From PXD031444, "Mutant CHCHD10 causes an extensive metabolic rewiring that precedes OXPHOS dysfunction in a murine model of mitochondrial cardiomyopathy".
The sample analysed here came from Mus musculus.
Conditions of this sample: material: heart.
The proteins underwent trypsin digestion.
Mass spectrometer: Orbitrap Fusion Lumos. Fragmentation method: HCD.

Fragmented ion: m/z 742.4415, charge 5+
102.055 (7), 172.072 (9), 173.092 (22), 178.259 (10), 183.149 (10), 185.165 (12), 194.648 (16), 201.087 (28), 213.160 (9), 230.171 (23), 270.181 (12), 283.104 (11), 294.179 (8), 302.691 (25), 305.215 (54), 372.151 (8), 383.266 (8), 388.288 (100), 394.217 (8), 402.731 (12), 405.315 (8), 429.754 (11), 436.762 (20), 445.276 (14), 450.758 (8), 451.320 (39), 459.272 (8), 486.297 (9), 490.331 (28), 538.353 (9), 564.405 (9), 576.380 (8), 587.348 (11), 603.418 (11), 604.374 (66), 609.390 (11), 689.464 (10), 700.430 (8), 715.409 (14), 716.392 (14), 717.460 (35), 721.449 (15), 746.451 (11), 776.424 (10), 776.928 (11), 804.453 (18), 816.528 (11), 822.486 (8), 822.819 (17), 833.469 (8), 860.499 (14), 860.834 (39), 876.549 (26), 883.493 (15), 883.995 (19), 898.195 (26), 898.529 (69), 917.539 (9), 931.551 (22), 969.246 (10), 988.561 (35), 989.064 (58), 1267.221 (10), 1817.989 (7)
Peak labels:
  451.320 y1 +K[TMTpro]
  564.405 y2 +I
  876.549 y5 +PTN
  776.424 y10^2
  883.493 y12^2 +TI
  988.561 y14^2 +PI
  822.486 y16^3 +GK[TMTpro]
  860.499 y17^3 +N
  898.195 y18^3 +I
  201.087 b2 +AE
  372.151 b4 +NG
  804.453 b5 +K[TMTpro]
  402.731 b5^2
  917.539 b6 +L
  459.272 b6^2
  394.217 b5-NH3^2
  450.758 b6-NH3^2
  173.092 a2
  603.418 int GK[TMTpro]L
  604.374 int NGK[TMTpro]
  717.460 int NGK[TMTpro]L
  102.055 Imm-E
  305.215 tag ion
  776.928 y10^2 iso1
  822.819 y16^3 iso1
  860.834 y17^3 iso1
  883.995 y12^2 iso1
  898.529 y18^3 iso1
  989.064 y14^2 iso1
Best match: AENGK[TMTpro]LVINGK[TMTpro]PITIFQERDPTNIK[TMTpro]
Probability: 0.99
Could also be: none in contention
Mods: a TMTpro tag on K5, a TMTpro tag on K11 and a TMTpro tag on K25; Chemical formula: C148[13C]21H282N38[15N]6O47; Calculated mass: 3707.1556 Da; Error: +4.2 ppm; Share of listed intensity explained: 57%; Backbone bonds with an ion: 13 of 24; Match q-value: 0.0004